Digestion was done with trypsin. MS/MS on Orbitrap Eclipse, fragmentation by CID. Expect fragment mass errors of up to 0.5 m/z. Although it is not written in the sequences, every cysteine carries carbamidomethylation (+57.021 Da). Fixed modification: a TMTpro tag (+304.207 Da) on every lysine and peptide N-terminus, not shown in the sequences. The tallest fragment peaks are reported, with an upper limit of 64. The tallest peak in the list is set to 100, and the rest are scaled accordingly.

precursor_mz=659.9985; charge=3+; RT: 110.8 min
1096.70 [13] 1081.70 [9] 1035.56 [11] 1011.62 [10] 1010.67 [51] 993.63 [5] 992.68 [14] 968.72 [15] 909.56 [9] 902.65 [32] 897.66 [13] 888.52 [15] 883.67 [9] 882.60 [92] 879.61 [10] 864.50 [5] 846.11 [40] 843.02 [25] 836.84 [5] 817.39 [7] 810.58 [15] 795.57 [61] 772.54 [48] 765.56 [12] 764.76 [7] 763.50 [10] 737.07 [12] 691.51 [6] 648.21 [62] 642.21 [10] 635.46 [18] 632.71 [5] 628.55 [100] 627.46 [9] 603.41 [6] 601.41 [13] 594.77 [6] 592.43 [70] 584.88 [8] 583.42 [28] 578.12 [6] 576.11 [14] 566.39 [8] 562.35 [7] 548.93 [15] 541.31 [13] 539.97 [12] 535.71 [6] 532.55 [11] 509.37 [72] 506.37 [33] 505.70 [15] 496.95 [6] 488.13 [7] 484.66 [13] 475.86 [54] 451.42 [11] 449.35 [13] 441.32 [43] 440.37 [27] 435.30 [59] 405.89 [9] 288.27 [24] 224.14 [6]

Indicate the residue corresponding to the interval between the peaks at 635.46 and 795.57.
Measured gap 160.11 versus residue mass 160.03: a match to cysteine (C) with carbamidomethylation.

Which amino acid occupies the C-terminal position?
R, arginine.

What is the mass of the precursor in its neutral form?
1976.974 Da. Working: subtract the proton mass 1.00728 from the m/z, then multiply by 3.

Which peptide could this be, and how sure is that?
1) GFFPGSAQSCEAFLR: 99%

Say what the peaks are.
a3 at 628.55; y7 at 882.60; b2 at 509.37; b9(2+) at 592.43; y6 at 795.57; y3 at 435.30; b7-18(2+) at 475.86; y8 at 1010.67; b12(2+) at 772.54; b13(2+) at 846.11; y4 at 506.37; b14(2+) at 902.65; b9-18(2+) at 583.42; y2 at 288.27; y5 at 635.46; b8(2+) at 548.93; b7 at 968.72; y8(2+) at 505.70; b5 at 810.58; y10-18(2+) at 576.11; y9(2+) at 541.31; b8 at 1096.70; b6 at 897.66; b8-18(2+) at 539.97; b11(2+) at 737.07; y9-18(2+) at 532.55; y8+i at 1011.62; b12-18(2+) at 763.50; b6-18 at 879.61; y9 at 1081.70; y7+i at 883.67; y10(2+) at 584.88; y8-18(2+) at 496.95; y7-18 at 864.50

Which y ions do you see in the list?
y2, y3, y4, y5, y6, y7, y8, y9 and y10.

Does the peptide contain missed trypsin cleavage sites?
None present.